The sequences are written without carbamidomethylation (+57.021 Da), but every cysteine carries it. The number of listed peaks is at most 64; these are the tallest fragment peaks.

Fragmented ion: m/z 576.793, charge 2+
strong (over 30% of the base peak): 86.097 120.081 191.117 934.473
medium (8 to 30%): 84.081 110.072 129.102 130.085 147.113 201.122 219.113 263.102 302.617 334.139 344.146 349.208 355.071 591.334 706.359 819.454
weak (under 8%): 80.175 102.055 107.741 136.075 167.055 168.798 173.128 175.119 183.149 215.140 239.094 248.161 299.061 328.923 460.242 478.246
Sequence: AFDLDLETTK
Conf.: near certain, 99%
Close rivals: n/a
Modifications: none | Calculated mass: 1151.5710 Da | Intensity explained: 81% | Backbone bonds with an ion: 8 of 9 | Protein match: Glucose-methanol-choline oxidoreductase N-terminal domain-containing protein (ASPBRDRAFT_197368, A0A1L9UG76) | Protein positions: 496-505 | Neutral mass: 1151.571 Da | Stretches of unproven order: A1-F2
Fragment ions: 147.113: y1, 248.161: y2, 349.208: y3, 478.246: y4, 591.334: y5, 706.359: y6, 819.454: y7, 934.473: y8, 219.113: b2, 334.139: b3, 129.102: y1-H2O, 130.085: y1-NH3, 460.242: y4-H2O, 191.117: a2, 263.102: internal-FD, 344.146: internal-DLD, 84.081: imm. K-NH3, 86.097: imm. L/I, 102.055: imm. E, 120.081: imm. F

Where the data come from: Taxonomy: Aspergillus brasiliensis CBS 101740. Shotgun proteomics compared Aspergillus brasiliensis conidia exposed to a high-fluence pulsed-light treatment (xenon lamp) with untreated conidia, to assess molecular alterations such as oxidative damage. Four biological replicates per condition, label-free. Enzyme used for proteolysis: trypsin. The measurements were made on Q Exactive HF.